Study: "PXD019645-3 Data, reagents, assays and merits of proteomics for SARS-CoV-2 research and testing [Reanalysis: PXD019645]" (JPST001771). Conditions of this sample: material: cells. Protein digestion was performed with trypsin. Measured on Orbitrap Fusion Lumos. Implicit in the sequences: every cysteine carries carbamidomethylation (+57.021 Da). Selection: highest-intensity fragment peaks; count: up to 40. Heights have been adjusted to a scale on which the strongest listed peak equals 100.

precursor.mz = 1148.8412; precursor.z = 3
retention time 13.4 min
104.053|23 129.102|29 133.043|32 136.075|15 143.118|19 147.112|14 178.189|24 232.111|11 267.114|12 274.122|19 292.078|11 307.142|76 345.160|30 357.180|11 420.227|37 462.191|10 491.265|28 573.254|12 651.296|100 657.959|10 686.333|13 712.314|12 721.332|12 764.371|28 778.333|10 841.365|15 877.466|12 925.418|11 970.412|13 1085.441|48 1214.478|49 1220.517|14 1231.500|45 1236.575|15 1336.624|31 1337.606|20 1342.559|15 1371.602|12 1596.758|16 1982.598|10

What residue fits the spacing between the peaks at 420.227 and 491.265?
A residue mass of 71.037, that of alanine (A), matches the observed gap of 71.038.

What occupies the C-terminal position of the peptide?
Lysine [K].

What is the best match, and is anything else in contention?
GLMCLEHEDEKVNMYCVTDDQLICALCK - 99%

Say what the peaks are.
y1	147.112
y2	307.142
y3	420.227
y4	491.265
y5	651.296
y6	764.371
y7	877.466
y11	1336.624
b4	462.191
b7	841.365
b8	970.412
b9	1085.441
b10	1214.478
b11	1342.559
b12^2	721.332
b13^2	778.333
b15^2	925.418
b20^2	1220.517
y1-H2O	129.102
b12-H2O^2	712.314
a2	143.118
internal CL	274.122
internal MC	292.078
internal VNM	345.160
imm M	104.053
imm C(cam)	133.043
imm Y	136.075

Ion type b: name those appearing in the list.
b4, b7, b8, b9, b10, b11, b12, b13, b15 and b20.

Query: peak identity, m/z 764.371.
For m/z 764.371, the assignment is y6: the last 6 residues (ICALCK), charge 1+.

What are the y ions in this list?
y1, y2, y3, y4, y5, y6, y7 and y11.

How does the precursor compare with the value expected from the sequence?
m/z calculated: 1148.8405. Resulting error: +0.6 ppm.